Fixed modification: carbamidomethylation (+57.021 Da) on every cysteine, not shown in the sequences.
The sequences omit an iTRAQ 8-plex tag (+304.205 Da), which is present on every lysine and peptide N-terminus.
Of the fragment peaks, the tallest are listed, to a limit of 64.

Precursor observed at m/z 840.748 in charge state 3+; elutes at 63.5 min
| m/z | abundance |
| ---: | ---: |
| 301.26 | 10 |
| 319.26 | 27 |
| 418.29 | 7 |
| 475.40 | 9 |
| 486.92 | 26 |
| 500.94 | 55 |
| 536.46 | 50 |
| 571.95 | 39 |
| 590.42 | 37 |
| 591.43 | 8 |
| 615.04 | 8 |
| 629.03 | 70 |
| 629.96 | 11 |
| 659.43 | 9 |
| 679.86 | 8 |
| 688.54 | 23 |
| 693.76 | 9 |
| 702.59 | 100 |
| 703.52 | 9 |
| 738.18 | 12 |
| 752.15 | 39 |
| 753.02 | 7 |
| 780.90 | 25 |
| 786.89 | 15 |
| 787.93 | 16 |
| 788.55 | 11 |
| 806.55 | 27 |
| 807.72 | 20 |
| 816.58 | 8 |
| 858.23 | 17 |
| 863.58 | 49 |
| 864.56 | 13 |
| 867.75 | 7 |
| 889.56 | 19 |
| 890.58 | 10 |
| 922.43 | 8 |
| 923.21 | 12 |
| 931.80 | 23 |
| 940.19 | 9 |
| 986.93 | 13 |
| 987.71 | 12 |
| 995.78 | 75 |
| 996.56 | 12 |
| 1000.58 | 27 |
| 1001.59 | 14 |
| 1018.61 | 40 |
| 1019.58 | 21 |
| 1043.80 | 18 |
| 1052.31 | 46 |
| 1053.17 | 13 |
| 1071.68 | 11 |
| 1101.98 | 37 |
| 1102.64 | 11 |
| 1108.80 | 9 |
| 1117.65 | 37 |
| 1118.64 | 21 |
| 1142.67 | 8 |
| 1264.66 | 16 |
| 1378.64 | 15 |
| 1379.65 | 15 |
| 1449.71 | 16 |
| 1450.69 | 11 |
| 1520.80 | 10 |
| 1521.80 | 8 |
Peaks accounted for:
- 301.26: y2-H2O
- 319.26: y2
- 418.29: y3
- 475.40: b2
- 500.94: b7++
- 536.46: b8++
- 571.95: b9++
- 590.42: b3
- 591.43: b3 13C
- 629.03: b10++
- 659.43: y5
- 702.59: b11++
- 752.15: b12++
- 788.55: y6
- 806.55: b5
- 816.58: b13++
- 858.23: y15++ or b14-H2O++
- 863.58: b6
- 864.56: b6 13C
- 889.56: y7
- 890.58: y7 13C
- 931.80: b15++
- 995.78: b16++
- 1000.58: b7
- 1018.61: y8
- 1019.58: y8 13C
- 1052.31: b17++
- 1071.68: b8
- 1101.98: b18++
- 1117.65: y9
- 1118.64: y9 13C
- 1142.67: b9
- 1264.66: y10
- 1378.64: y11
- 1379.65: y11 13C
- 1449.71: y12
- 1450.69: y12 13C
- 1520.80: y13
- 1521.80: y13 13C
Best match: GIDSEGHAANFVETEQIVHY - 99%
PTMs: only the fixed ones | Bond coverage: 16 of 19 | Residues the ladder does not order: G1-I2, S4-E5, H19-Y20

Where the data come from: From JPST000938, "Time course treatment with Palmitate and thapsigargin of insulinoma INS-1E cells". Organism of origin: Rattus rattus. Sample details: material: INS-1E insulinoma cells; strain: INS-1E. Protease: trypsin. Mass spectrometer: LTQ Orbitrap Velos. Fragmentation method: CID. Fragment m/z values are accurate only to about 0.5.